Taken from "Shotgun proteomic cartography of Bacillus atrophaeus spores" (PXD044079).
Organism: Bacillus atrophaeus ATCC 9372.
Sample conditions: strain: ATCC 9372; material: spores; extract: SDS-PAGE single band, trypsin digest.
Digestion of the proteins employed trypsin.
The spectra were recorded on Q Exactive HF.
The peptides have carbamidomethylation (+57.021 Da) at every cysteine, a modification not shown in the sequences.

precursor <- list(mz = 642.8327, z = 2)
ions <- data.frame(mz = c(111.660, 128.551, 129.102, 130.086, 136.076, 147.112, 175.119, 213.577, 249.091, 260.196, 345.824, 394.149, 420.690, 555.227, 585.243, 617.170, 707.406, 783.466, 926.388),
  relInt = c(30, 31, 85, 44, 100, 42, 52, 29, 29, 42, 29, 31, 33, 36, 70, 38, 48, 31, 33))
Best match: GGYDGKGQYVIK
How sure: 0.90
Molecular formula: C58H89N15O18; Precursor mass error: -0.1 ppm; Matched intensity: 47%; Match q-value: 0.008; Protein: N5-carboxyaminoimidazole ribonucleotide synthase (purK, A0ABM5LTJ5); Organism: Bacillus atrophaeus; Precursor neutral mass: 1283.651 Da
Ions assigned:
y1-H2O: 129.102
y1-NH3: 130.086
imm(Y): 136.076
y1: 147.112
y2: 260.196
y6: 707.406
b9: 926.388